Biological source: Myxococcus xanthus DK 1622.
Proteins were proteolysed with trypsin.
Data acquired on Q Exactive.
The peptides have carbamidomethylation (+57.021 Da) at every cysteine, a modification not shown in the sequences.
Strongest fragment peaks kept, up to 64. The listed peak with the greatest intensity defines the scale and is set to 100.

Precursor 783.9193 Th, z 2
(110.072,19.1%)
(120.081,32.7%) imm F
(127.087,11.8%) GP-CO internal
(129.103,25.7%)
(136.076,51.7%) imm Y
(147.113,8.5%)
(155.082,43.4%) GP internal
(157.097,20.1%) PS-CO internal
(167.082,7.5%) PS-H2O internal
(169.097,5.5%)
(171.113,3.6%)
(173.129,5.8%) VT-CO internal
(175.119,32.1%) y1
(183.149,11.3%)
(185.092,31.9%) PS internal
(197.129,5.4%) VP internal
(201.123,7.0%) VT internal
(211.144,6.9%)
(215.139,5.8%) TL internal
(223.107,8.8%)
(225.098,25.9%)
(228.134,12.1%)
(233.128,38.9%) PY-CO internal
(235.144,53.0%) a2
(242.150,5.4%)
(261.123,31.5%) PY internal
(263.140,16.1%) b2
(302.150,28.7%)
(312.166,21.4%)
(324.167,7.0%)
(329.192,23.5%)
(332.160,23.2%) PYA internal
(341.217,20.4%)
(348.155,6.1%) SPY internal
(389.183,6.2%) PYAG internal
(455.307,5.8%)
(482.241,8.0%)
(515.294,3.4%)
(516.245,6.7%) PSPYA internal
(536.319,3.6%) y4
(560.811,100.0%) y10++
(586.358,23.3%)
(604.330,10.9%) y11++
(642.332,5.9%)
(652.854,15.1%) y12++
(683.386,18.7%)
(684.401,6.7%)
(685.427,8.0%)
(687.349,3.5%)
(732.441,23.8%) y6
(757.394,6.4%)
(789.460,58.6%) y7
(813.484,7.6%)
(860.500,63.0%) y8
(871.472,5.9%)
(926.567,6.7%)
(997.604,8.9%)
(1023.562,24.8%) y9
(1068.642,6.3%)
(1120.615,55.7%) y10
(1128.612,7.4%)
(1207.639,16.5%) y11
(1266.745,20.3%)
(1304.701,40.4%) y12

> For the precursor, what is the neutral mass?
That works out to 1565.824 Da: (m/z − 1.00728) × 2.

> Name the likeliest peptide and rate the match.
YVPSPYAGPVTLFR
Confidence in the match: very high, 99%

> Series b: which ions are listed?
b2.

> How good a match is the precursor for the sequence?
Referenced to the computed m/z of 783.9194, the error is -0.1 ppm.

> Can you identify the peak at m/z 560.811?
m/z 560.811 is y10++: the last 10 residues (PYAGPVTLFR), charge 2+.